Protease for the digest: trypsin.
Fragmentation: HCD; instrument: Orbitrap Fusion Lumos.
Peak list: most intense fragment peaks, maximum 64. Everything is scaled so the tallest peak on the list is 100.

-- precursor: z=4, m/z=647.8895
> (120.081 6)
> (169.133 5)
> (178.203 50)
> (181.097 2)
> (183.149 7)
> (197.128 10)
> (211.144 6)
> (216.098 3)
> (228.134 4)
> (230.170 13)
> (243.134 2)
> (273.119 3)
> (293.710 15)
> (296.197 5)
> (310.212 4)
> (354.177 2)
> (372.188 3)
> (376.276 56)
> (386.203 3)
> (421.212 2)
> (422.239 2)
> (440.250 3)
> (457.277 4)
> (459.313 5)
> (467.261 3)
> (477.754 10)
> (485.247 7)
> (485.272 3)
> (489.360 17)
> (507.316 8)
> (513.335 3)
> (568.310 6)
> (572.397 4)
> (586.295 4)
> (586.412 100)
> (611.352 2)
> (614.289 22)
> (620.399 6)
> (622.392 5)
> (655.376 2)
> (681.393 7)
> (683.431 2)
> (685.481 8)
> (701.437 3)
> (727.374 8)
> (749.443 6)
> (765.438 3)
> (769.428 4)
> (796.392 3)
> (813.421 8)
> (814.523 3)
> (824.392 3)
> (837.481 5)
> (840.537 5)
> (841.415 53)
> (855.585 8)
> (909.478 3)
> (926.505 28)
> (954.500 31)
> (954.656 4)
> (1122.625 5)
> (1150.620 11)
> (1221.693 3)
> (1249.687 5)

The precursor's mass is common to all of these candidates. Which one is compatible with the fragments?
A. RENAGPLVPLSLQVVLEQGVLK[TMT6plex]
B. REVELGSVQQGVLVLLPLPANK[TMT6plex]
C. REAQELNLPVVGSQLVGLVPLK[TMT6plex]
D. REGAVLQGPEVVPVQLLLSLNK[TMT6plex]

C. Per candidate, the matched b and y ions number 2 for A, 2 for B, 16 for C and 1 for D.

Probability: 0.99
Peak identities:
169.133: internal-PV-CO
183.149: internal-LP-CO
197.128: internal-PV
211.144: internal-LP
216.098: internal-SQ
228.134: internal-LN
230.170: cleaved tag
243.134: internal-EL
273.119: internal-GSQ
293.710: y3²⁺
296.197: internal-PVV
310.212: internal-LPV
372.188: internal-VGSQ
376.276: y1
386.203: internal-GSQL
421.212: b7²⁺
440.250: internal-PVVGS
477.754: b8²⁺
485.247: b4
489.360: y2
568.310: internal-PVVGSQ
586.295: a5
586.412: y3
614.289: b5
685.481: y4
727.374: b6
813.421: a7
824.392: b7-NH3
841.415: b7
855.585: y6
926.505: a8
954.500: b8
954.656: y7
1122.625: a10
1150.620: b10
1221.693: a11
1249.687: b11